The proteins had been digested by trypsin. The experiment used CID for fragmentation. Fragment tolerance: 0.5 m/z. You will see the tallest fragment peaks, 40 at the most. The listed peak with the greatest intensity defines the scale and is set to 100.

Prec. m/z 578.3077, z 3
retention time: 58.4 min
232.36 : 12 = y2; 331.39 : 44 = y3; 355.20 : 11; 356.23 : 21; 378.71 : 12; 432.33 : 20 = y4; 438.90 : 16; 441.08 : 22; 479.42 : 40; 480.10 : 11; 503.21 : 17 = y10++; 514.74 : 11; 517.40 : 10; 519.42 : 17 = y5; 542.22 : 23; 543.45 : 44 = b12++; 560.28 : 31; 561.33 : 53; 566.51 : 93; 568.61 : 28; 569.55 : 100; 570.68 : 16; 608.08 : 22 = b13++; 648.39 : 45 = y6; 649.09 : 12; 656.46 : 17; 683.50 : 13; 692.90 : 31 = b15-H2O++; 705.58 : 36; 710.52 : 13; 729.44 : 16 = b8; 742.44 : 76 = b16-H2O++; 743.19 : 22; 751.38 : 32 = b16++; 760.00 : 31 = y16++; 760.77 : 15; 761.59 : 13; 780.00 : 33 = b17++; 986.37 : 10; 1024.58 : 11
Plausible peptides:
#1 TLADGTVATGVVQ(+0.98)STVGR [0.90]
PTMs: deamidation on Q13; Mass error: +0.6 ppm; Matched intensity: 40%; Organism: Butyrivibrio fibrisolvens